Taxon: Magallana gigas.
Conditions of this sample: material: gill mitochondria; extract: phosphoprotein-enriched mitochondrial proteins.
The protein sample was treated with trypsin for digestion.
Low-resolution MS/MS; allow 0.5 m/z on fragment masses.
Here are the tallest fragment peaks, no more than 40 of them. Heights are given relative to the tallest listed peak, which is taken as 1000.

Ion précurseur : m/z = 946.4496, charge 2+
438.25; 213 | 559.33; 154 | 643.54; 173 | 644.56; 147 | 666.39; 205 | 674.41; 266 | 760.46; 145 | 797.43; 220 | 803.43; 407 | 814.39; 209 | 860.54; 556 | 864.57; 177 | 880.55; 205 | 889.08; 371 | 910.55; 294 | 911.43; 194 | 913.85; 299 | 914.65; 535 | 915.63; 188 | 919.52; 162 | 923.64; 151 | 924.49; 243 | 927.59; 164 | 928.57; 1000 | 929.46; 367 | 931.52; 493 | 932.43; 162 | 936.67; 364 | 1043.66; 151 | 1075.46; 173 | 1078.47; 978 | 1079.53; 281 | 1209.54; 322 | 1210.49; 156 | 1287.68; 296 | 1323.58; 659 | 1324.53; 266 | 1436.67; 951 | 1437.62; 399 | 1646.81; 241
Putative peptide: DGPSVLNMFQEDEAIAR
Estimated confidence: 99%
Monoisotopic mass: 1890.8782 Da | Explained intensity: 58% | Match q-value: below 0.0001 | Protein: Uncharacterized protein (CGI_10002592, K1QKI0) | Location: 548-564 | Protein's organism: Magallana gigas | Observed mass: 1890.885 Da | Order not fixed by the main ion series: P3-V5, E13-I15, A16-R17
Peaks accounted for: 438.25 is b5-H2O; 559.33 is y5; 666.39 is b7-NH3; 674.41 is y6; 797.43 is b8-NH3; 803.43 is y7; 814.39 is b8; 860.54 is y15++; 889.08 is y16++; 931.52 is y8; 932.43 is y8 isotope; 1078.47 is y9; 1079.53 is y9 isotope; 1209.54 is y10; 1210.49 is y10 isotope; 1323.58 is y11; 1324.53 is y11 isotope; 1436.67 is y12; 1437.62 is y12 isotope; 1646.81 is b15